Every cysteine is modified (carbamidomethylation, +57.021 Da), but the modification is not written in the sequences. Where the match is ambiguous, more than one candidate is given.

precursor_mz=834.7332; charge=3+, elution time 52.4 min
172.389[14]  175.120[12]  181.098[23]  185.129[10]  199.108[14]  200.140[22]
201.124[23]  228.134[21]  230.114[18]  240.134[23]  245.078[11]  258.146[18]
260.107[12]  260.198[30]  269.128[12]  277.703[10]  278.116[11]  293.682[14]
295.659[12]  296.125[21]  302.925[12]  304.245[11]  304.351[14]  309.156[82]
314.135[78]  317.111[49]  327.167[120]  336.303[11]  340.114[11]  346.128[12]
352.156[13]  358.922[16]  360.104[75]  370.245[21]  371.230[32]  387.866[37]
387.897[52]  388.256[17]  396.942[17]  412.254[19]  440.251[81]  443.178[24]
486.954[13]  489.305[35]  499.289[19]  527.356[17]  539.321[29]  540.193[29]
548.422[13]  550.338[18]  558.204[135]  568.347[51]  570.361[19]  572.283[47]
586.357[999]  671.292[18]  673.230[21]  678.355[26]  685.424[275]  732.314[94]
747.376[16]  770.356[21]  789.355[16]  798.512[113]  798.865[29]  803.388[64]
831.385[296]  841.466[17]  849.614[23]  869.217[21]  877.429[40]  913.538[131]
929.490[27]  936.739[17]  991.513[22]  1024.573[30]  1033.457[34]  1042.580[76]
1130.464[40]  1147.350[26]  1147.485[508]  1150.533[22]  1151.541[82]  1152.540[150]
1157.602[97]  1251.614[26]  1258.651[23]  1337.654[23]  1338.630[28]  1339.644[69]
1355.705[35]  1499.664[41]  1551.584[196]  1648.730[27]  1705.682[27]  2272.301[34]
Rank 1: KEGWACVSNDPTDEDIVPTQLK
Match confidence: secure
Modified residues: only the fixed ones
Calculated monoisotopic mass: 2501.1744 Da
Error: +1.3 ppm
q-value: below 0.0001
Protein match: V-type ATP synthase subunit I (atpI, A0A0B7GQ65)
Protein positions: 280-301
Residues the ladder does not order: K1-E2, G3-A5, S8-D10, L21-K22
What each peak is:
181.098 int. PT-H2O
199.108 int. PT
230.114 int. TQ
240.134 b2-H2O
245.078 int. DE
258.146 b2
260.107 int. CV
260.198 y2
293.682 y5(2+)
296.125 int. DPT-H2O
309.156 int. PTQ-H2O
314.135 int. DPT
317.111 int. SND
327.167 int. PTQ
346.128 int. TDE
360.104 int. DED
370.245 y3-H2O
371.230 y3-NH3
388.256 y3
440.251 int. PTQL
443.178 int. PTDE
489.305 y4
558.204 int. PTDED
568.347 y5-H2O
572.283 b5
586.357 y5
671.292 int. PTDEDI
678.355 y12(2+)
685.424 y6
732.314 b6
798.512 y7
803.388 a7
831.385 b7
877.429 y16-NH3(2+)
913.538 y8
1024.573 y9-H2O
1042.580 y9
1130.464 b10-NH3
1147.485 b10
1157.602 y10
1258.651 y11
1355.705 y12

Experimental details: The proteins had been digested by trypsin. Mass spectrometer used: Q Exactive.